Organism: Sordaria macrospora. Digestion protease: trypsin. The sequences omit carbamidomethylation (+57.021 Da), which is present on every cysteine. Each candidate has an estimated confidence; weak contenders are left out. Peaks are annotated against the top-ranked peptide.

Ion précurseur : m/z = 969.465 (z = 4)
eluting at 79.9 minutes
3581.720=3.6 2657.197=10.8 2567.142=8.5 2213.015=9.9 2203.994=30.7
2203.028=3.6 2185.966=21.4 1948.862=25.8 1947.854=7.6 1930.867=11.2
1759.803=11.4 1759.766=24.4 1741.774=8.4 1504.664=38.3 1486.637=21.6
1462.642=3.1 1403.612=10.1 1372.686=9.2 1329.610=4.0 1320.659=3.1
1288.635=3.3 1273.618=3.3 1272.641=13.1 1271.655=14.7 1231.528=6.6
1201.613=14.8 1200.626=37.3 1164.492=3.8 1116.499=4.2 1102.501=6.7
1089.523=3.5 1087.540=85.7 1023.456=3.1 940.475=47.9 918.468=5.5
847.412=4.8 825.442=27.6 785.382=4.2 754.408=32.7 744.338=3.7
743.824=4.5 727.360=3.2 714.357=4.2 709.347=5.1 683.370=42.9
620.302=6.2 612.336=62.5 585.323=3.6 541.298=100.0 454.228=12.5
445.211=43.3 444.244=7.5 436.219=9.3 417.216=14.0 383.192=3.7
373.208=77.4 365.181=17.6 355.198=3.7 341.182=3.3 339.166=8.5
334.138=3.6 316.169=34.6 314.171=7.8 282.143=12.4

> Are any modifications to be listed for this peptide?
Negative.

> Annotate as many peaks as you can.
y3 373.208, y4 444.244, y5 541.298, y6 612.336, y7 683.370, y8 754.408, y9 825.442, y10 940.475, y11 1087.540, y12 1200.626, y13 1271.655, b3 316.169, b4 445.211, b7 714.357, b8 785.382, b19 1948.862, b20(2+) 1023.456, b22 2203.994, b22(2+) 1102.501, y3-H2O 355.198, b19-H2O 1930.867, b22-H2O 2185.966, b27-H2O 2657.197, b37-H2O 3581.720, a4 417.216, int. ALE 314.171, int. GFE 334.138, int. PTAA 341.182, int. PSAPT 454.228, int. PTTTAI 585.323

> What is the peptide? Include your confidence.
MALEPTAAGSEFHGFETATPSAPTTTAIFDAAAAPAPEK (almost certain, 99%)

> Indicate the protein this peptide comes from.
Uncharacterized protein (SMACR_08579, A0A8S8ZXX0), residues 107 to 145.

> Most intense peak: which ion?
At m/z 541.298 the ion is y5, which denotes the last 5 residues (PAPEK), charge 1+.

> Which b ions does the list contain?
b3, b4, b7, b8, b19, b20 and b22.